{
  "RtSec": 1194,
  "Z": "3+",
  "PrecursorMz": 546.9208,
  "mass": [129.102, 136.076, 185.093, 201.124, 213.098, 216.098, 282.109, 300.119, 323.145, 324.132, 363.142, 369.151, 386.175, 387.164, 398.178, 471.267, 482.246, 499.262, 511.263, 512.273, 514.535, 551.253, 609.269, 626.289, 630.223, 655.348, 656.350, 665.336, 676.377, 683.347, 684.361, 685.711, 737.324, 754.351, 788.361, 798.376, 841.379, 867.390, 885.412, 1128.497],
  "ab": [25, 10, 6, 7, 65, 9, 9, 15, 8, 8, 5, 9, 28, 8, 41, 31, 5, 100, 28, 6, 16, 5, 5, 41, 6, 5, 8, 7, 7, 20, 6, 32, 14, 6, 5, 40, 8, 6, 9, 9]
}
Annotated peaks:
y2 213.098
y4 398.178
y5 511.263
y6 626.289
y7 754.351
y8 841.379
b3 386.175
b4 499.262
b6 683.347
b7 798.376
b8 885.412
b10 1128.497
y3-H2O 323.145
y3-NH3 324.132
y6-NH3 609.269
y7-NH3 737.324
b3-NH3 369.151
b6-H2O 665.336
b8-H2O 867.390
a4 471.267
a6 655.348
internal PS 185.093
internal SQ 216.098
internal PSD-H2O 282.109
internal PSD 300.119
Matches:
* DRNLPSDSQDLGQHG | 0.99
Calculated mass: 1637.7394 Da | Error: +0.7 ppm | Matched intensity: 78% | Protein: Serglycin (SRGN, P10124) | Protein positions: 137-151 | Species: Homo sapiens | Measured neutral mass: 1637.741 Da | Order not shown by the fragments: D1-N3, P5-S6, G12-Q13, H14-G15

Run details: This one is from Homo sapiens. Sample details: material: blood serum; clinical group: healthy; extract: endogenous peptides (below 10 kDa ultrafiltrate, C18 desalted). The experiment did not involve protease digestion of the sample. Acquisition was done on Q Exactive HF.